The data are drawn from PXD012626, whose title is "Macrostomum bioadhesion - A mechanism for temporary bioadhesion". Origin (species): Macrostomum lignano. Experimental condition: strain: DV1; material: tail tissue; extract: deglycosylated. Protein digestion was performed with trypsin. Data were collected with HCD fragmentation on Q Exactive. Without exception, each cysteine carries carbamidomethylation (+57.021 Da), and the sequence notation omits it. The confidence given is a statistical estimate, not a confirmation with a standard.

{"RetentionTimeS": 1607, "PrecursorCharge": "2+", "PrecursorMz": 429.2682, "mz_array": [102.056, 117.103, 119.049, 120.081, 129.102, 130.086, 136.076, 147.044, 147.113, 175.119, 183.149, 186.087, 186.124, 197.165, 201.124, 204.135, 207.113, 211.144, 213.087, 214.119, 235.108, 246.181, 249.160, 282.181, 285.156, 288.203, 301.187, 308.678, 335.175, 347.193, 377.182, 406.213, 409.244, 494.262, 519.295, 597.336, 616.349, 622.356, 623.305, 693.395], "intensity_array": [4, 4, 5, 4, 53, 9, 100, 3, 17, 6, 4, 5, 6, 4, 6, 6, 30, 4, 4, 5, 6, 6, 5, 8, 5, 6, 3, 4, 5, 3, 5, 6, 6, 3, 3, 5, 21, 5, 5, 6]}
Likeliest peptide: KIPLAMGK - almost certain, 99%
Modified residues: none
Theoretical neutral mass: 856.5204 Da
Precursor mass error: +1.6 ppm
Matched intensity: 33%
Bond coverage: 6 of 7
Observed mass: 856.522 Da
Interpreted peaks:
y1-H2O 129.102
y6 616.349
y1 147.113
y1-NH3 130.086
y2 204.135
y4 406.213
y2-H2O 186.124
y3 335.175
y6²⁺ 308.678
y5 519.295